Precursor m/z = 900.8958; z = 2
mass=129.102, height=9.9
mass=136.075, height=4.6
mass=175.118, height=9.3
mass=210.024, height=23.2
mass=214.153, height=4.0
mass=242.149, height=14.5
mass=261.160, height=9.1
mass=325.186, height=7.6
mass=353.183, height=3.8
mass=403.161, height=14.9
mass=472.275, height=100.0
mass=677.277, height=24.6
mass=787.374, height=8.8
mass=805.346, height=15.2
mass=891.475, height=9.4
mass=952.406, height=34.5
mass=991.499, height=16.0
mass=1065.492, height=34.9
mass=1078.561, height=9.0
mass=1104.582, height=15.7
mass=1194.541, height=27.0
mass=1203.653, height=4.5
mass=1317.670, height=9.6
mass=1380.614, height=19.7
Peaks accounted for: imm(Y) (136.075) | y1 (175.118) | int(LF) (261.160) | b3-18 (403.161) | y6 (677.277) | y7 (805.346) | y8 (952.406) | y9 (1065.492) | y10 (1194.541) | y11 (1380.614)
Peptide matches:
- EYQWELFQGEDNSR 0.99
Chemical formula: C79H109N21O28; Calculated mass: 1799.7751 Da; Precursor mass error: +1.1 ppm; Backbone bonds with an ion: 7 of 13; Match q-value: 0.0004; Organism: Pseudomonas putida; Precursor neutral mass: 1799.777 Da; Stretches of unproven order: E1-Q3, G9-S13

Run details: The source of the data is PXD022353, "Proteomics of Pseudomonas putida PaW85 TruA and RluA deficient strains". The analysed material came from Pseudomonas putida KT2440. Recorded for this sample: strain: PaW85 (KT2440 isogenic); material: whole cells; genotype: truA deletion; medium: M9 glucose + casamino acids; time: mid-log phase. Digest: trypsin. Measured on LTQ Orbitrap XL.